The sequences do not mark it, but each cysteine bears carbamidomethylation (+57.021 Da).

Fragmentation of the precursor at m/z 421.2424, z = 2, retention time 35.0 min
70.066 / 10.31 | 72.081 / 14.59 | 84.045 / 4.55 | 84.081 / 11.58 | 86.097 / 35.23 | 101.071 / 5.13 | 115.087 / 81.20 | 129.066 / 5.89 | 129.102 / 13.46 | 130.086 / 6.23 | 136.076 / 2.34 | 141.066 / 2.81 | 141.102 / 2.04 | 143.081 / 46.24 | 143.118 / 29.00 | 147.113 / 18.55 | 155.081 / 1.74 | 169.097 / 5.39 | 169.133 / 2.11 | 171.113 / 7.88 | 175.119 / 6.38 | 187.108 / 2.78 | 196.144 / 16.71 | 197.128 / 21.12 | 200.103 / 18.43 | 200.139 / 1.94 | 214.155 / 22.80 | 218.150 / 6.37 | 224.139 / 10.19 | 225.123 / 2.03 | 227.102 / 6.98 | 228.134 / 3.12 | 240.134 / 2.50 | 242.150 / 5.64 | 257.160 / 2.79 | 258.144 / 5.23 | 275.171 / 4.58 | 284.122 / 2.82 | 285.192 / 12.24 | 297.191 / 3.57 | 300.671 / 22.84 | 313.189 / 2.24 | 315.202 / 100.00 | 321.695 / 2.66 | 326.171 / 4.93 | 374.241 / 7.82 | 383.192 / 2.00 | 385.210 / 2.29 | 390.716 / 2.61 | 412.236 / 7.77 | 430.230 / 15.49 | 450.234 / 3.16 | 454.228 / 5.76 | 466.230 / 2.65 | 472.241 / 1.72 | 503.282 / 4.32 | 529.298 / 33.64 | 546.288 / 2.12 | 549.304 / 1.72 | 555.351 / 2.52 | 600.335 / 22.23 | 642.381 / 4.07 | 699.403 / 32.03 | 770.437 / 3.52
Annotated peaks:
147.113,y1
218.150,y2
315.202,y3
430.230,y4
529.298,y5
642.381,y6
321.695,y6²⁺
699.403,y7
770.437,y8
143.081,b2
200.103,b3
313.189,b4
129.102,y1-H2O
130.086,y1-NH3
200.139,y2-H2O
297.191,y3-H2O
115.087,a2
285.192,a4
412.236,parent-H2O²⁺
101.071,int(AG-CO)
129.066,int(AG)
141.102,int(PA-CO)
143.118,int(GI-CO)
169.097,int(PA)
171.113,int(GI)
242.150,int(AGI)
284.122,int(DPA)
383.192,int(VDPA)
385.210,int(GIVD)
70.066,immonium P
72.081,immonium V
84.081,immonium K-NH3
86.097,immonium L/I
Leading candidate: AAGIVDPAK [99%]
Molecular formula: C37H64N10O12
Monoisotopic mass: 840.4705 Da
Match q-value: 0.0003
Source protein: Chaperonin GroEL (groL, D8DZI6)
Residues: 490-498
Organism: Segatella baroniae
Measured neutral mass: 840.470 Da

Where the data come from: Organism: Segatella baroniae B14. Protein extraction, SDS-PAGE, in-gel tryptic digest, STAGE tips; nano-LC (C18, 110 min gradient) on Q Exactive HF-X, label-free quantification with MaxQuant. Proteolysis: trypsin. The fragmentation method was HCD.